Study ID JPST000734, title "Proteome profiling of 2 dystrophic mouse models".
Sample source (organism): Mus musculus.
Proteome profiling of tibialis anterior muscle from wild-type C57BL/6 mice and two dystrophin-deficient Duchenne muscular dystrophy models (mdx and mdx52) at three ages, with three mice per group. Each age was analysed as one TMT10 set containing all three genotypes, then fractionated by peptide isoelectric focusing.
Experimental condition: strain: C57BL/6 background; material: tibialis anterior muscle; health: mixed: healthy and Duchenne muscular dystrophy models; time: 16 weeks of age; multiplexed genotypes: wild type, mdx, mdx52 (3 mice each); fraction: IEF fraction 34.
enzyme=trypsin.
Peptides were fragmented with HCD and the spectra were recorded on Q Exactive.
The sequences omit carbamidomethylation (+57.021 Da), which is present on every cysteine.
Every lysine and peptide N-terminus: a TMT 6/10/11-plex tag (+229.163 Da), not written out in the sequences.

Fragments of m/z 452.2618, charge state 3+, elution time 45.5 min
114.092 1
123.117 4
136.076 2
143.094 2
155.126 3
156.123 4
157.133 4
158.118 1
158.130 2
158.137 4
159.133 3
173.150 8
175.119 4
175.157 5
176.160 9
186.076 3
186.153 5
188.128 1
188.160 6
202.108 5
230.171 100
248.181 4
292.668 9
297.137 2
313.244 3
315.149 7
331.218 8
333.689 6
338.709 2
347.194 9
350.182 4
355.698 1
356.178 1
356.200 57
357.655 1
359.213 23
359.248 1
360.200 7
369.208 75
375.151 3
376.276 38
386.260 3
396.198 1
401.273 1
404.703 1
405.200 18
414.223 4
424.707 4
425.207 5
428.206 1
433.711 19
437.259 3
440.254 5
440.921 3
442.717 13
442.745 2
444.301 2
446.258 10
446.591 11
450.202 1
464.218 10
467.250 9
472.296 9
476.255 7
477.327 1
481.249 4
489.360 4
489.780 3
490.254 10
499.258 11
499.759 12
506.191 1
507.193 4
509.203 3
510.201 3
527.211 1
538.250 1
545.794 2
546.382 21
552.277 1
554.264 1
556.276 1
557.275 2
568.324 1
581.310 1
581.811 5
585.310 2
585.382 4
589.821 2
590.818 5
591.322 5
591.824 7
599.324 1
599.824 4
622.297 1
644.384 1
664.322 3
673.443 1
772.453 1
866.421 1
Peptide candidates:
1. EIIADGLK, carrying a calcium ion in place of two protons (+37.947 Da) at an undetermined site: strong, 90%
Source protein: Titin (Ttn, A2ASS6)
Protein positions: 32756-32763
Protein's organism: Mus musculus
Precursor neutral mass: 1353.764 Da
Peak assignments: 230.171 cleaved tag; 331.218 a1+; 350.182 y4++; 359.213 b1+; 359.248 y1-NH3+; 376.276 y1+; 444.301 a2+; 446.258 prec-H2O+++; 446.591 prec-H2O+++ iso1; 472.296 b2+; 489.360 y2+; 489.780 y7-H2O++; 546.382 y3+; 585.382 b3+; 866.421 b6+